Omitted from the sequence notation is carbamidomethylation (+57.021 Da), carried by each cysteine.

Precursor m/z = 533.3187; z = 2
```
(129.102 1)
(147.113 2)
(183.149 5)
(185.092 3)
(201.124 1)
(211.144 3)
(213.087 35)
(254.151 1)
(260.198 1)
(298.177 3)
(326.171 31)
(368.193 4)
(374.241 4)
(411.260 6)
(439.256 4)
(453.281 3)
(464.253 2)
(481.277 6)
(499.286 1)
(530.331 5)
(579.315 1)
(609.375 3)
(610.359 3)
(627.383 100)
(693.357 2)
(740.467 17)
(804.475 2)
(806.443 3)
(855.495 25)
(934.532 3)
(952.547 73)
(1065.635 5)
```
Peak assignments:
- y1 +K, 147.11
- y2 +L, 260.20
- y3 +N, 374.24
- y5 +GV, 530.33
- y6 +P, 627.38
- y7 +I, 740.47
- y8 +D, 855.50
- y9 +P, 952.55
- b2 +IP, 211.14
- b3 +D, 326.17
- b4 +I, 439.26
- b8, 806.44
- y1-H2O, 129.10
- y6-NH3, 610.36
- y9-H2O, 934.53
- a2, 183.15
- a3, 298.18
- a4, 411.26
- precursor, 1065.64
- int(PD-CO), 185.09
- int(PD), 213.09
- int(PGV), 254.15
- int(PGVN), 368.19
- int(PGVNL), 481.28
- int(PDIPGV), 579.32
Best match: IPDIPGVNLK, 0.99
Modified residues: none
Chemical formula: C49H84N12O14
Intensity explained: 96%
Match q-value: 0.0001
From protein: Apoptosis-inducing factor 3-like isoform X1 (LOC113503050, A0A7E5WIY0)
Protein positions: 309-318
Organism: Trichoplusia ni

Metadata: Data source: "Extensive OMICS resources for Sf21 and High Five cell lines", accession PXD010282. The study covers Spodoptera frugiperda and Trichoplusia ni. Experimental condition: strain: High Five; material: cells; extract: tryptic peptides, high pH reversed-phase prefractionated; method: MaxQuant Andromeda peak list, HCD FTMS. Protease used: trypsin. These are deconvoluted peaks, so an ion of higher charge, the precursor included, can appear at its 1+ m/z.